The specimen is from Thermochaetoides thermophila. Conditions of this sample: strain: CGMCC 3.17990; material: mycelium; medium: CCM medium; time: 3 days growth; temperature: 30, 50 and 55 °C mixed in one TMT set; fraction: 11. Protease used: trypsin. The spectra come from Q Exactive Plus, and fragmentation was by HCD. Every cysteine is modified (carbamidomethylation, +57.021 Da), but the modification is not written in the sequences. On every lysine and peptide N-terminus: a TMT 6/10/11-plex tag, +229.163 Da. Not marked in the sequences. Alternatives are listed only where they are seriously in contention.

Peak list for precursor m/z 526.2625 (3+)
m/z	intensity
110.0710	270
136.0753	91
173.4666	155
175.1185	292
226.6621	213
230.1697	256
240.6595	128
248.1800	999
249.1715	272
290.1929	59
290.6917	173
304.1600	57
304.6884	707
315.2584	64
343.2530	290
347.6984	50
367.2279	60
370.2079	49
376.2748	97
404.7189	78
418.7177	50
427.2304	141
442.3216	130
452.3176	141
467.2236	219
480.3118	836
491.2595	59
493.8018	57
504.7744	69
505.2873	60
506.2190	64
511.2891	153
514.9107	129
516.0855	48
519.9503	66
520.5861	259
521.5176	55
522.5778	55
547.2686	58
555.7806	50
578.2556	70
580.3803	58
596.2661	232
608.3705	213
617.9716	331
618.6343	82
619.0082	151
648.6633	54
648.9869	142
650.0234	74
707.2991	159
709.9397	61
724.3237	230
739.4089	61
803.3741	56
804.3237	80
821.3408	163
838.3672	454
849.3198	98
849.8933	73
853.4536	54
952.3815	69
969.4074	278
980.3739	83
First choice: LHQMNQEYER, probability 0.99
Modified residues: only the fixed ones | Monoisotopic mass: 1575.7667 Da | Backbone bonds with an ion: 9 of 9 | Species: Chaetomium thermophilum | Precursor neutral mass: 1575.766 Da | Residues the ladder does not order: none
Identified fragments: 110.0710 imm H, 136.0753 imm Y, 175.1185 y1, 230.1697 whole tag, 240.6595 b2^2, 304.1600 y2, 304.6884 b3^2, 315.2584 a1, 343.2530 b1, 370.2079 b4^2, 418.7177 b5-NH3^2, 427.2304 b5^2, 452.3176 a2, 467.2236 y3, 480.3118 b2, 491.2595 b6^2, 520.5861 parent-NH3^3, 547.2686 b7-NH3^2, 555.7806 b7^2, 578.2556 y4-H2O, 580.3803 a3, 596.2661 y4, 608.3705 b3, 707.2991 y5-NH3, 724.3237 y5, 739.4089 b4, 821.3408 y6-NH3, 838.3672 y6, 853.4536 b5, 952.3815 y7-NH3, 969.4074 y7